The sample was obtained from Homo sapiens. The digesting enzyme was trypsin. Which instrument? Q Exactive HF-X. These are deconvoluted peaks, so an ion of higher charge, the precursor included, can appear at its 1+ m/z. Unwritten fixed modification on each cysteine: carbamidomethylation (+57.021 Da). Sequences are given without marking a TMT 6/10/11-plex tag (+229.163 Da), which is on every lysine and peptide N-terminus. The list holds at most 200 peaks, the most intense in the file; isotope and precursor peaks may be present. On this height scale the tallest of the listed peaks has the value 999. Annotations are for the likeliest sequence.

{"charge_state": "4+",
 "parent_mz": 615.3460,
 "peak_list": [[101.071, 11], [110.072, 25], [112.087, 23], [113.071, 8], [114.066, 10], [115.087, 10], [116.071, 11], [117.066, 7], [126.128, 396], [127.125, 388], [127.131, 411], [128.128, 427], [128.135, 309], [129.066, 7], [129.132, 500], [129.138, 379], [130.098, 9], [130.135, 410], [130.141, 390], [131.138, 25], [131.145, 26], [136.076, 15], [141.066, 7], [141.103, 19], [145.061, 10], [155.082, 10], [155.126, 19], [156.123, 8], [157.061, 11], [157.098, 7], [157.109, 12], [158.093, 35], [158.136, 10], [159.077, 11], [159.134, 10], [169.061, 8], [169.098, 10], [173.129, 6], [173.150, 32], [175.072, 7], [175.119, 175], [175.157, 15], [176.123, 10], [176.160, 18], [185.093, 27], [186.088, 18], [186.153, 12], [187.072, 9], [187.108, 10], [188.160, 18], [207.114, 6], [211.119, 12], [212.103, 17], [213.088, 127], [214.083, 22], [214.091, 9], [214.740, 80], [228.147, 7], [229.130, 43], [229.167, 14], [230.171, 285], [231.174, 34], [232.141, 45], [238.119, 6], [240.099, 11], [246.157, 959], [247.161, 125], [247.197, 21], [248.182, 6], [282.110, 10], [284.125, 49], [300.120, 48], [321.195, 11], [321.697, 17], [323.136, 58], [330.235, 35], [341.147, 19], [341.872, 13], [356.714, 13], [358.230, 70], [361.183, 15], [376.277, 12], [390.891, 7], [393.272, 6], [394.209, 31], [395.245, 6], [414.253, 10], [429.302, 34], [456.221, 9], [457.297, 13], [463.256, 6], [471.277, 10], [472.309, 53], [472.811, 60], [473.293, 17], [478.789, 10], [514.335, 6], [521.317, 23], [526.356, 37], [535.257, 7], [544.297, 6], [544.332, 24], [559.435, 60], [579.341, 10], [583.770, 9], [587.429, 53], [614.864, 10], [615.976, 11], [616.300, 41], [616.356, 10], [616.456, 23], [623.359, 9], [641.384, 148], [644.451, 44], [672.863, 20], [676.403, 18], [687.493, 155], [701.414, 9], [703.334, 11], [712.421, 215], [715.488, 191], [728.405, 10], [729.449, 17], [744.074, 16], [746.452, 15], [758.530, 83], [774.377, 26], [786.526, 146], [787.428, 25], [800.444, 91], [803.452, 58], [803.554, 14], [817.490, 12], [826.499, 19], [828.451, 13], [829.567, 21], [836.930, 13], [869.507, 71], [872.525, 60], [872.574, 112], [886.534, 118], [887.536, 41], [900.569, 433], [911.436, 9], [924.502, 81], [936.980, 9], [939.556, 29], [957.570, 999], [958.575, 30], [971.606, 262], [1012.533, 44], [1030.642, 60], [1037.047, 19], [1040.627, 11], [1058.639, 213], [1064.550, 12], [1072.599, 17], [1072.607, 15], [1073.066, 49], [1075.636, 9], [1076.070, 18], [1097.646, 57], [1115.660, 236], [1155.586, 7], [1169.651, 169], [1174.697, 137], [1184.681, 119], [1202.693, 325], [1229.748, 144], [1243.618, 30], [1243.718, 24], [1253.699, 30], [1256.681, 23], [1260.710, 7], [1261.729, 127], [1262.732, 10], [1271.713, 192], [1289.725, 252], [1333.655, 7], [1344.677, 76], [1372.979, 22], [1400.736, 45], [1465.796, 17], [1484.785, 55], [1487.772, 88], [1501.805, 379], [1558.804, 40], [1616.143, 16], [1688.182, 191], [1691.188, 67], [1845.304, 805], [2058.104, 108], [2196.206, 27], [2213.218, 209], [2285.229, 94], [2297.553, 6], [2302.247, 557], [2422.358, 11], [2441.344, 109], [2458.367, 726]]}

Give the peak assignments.
101.071 int(GA-CO); 112.087 immonium R-NH3; 117.066 int(SG-CO); 126.128 tag reporter; 127.125 tag reporter; 127.131 tag reporter; 128.128 tag reporter; 128.135 tag reporter; 129.066 int(GA); 129.132 tag reporter; 129.138 tag reporter; 130.135 tag reporter; 130.141 tag reporter; 131.138 tag reporter; 131.145 tag reporter; 141.066 int(AS-H2O); 141.103 int(AP-CO); 145.061 int(SG); 157.061 int(SS-H2O); 157.098 int(SP-CO); 157.109 y1-H2O; 158.093 y1-NH3; 159.077 int(AS); 169.098 int(AP); 175.072 int(SS); 175.119 y1; 176.123 y1 13C; 185.093 int(SP); 186.088 int(AN); 187.072 int(DA); 213.088 int(PD); 214.091 int(PD) 13C; 228.147 y2-H2O; 229.130 y2-NH3; 230.171 intact tag; 231.174 intact tag 13C; 246.157 y2; 247.161 y2 13C; 282.110 int(SPD-H2O); 284.125 int(PDA); 300.120 int(SPD); 361.183 y3; 395.245 y5++; 429.302 int(AK); 473.293 int(KD); 526.356 int(PAK); 544.332 int(AKD); 559.435 a1; 587.429 b1; 641.384 int(PAKD); 644.451 b2; 687.493 a3; 701.414 y4-NH3; 712.421 int(PAKDA); 715.488 b3; 758.530 a4; 786.526 b4; 836.930 y15++; 869.507 y6-NH3; 872.574 a5; 886.534 y6; 887.536 y6 13C; 900.569 b5; 939.556 y7-H2O; 957.570 y7; 958.575 y7 13C; 971.606 b6; 1030.642 a7; 1040.627 b7-H2O; 1058.639 b7; 1072.599 y8; 1097.646 b8-H2O; 1115.660 b8; 1169.651 y9; 1174.697 a9; 1184.681 b9-H2O; 1202.693 b9; 1256.681 y10; 1261.729 a10; 1262.732 a10 13C; 1271.713 b10-H2O; 1289.725 b10; 1400.736 y12; 1484.785 b12-NH3; 1487.772 y13; 1501.805 b12; 1558.804 y14; 2196.206 b17-NH3; 2213.218 b17; 2458.367 precursor

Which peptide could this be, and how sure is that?
KGAANASGSSPDAPAKDAR
Reliability: 0.99